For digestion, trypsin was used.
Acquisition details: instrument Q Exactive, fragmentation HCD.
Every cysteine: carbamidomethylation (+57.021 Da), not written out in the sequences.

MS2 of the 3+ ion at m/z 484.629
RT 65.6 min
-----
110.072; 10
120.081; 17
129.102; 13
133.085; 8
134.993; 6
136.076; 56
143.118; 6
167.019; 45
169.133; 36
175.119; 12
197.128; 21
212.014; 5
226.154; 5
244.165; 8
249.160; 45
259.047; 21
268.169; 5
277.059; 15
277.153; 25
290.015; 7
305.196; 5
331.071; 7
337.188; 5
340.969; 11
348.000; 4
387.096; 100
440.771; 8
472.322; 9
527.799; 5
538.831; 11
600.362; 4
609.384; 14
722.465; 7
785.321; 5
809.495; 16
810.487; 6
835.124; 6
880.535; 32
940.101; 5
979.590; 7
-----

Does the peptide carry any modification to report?
No, none to report.

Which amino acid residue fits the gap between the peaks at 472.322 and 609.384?
Between the peaks lies a gap of 137.062, matching histidine (H), for which the residue mass is 137.059.

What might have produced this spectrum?
LYVPVASLHLIAR (confidence 99%)

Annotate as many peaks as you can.
110.072 imm H
136.076 imm Y
169.133 VP-CO internal
175.119 y1
197.128 VP internal
249.160 a2
277.153 b2
305.196 y5++
440.771 y8++
472.322 y4
538.831 y10++
609.384 y5
722.465 y6
809.495 y7
880.535 y8
979.590 y9